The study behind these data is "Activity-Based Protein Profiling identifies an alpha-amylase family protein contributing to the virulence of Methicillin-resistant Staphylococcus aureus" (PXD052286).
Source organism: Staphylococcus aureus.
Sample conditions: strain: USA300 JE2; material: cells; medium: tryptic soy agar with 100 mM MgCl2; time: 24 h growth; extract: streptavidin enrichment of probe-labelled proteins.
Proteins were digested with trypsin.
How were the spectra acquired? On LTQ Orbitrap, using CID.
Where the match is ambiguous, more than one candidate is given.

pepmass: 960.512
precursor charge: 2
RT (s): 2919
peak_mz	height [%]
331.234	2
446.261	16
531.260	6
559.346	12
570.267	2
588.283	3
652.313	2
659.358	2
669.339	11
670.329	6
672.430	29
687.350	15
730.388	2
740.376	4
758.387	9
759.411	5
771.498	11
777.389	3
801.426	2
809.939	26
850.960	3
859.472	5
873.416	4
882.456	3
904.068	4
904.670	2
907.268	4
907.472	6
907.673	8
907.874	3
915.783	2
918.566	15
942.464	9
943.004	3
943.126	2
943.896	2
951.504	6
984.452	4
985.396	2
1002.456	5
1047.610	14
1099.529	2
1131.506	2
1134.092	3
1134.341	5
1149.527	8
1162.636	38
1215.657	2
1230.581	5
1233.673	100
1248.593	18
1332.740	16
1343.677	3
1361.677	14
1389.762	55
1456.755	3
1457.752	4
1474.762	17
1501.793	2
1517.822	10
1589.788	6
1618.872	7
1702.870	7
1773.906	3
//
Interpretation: AMVTQGVADEFVIIDIAK, probability 99%
Molecular formula: C86H142N20O27S; From protein: L-lactate dehydrogenase 2 (ldh2, P65258); Taxon: Staphylococcus aureus; Neutral mass: 1919.009 Da; Specificity: one end was not made by the enzyme; Residues whose order the peaks leave open: A1-M2
Identified fragments: y3 at 331.234, y4 at 446.261, b5 at 531.260, y5 at 559.346, b6-H2O at 570.267, b6 at 588.283, a7 at 659.358, b7-H2O at 669.339, b7-NH3 at 670.329, y6 at 672.430, b7 at 687.350, a8 at 730.388, b8-H2O at 740.376, b8 at 758.387, y14²⁺ at 759.411, y7 at 771.498, y15-NH3²⁺ at 801.426, y15²⁺ at 809.939, y16-NH3²⁺ at 850.960, y16²⁺ at 859.472, b9 at 873.416, y8 at 918.566, precursor-H2O²⁺ at 951.504, b10-H2O at 984.452, b10 at 1002.456, y9 at 1047.610, b11-H2O at 1131.506, b11 at 1149.527, y10 at 1162.636, y11-H2O at 1215.657, b12-H2O at 1230.581, y11 at 1233.673, b12 at 1248.593, y12 at 1332.740, b13-H2O at 1343.677, b13 at 1361.677, y13 at 1389.762, b14-H2O at 1456.755, b14-H2O M+1 at 1457.752, b14 at 1474.762, y14 at 1517.822, b15 at 1589.788, y15 at 1618.872, b16 at 1702.870, b17 at 1773.906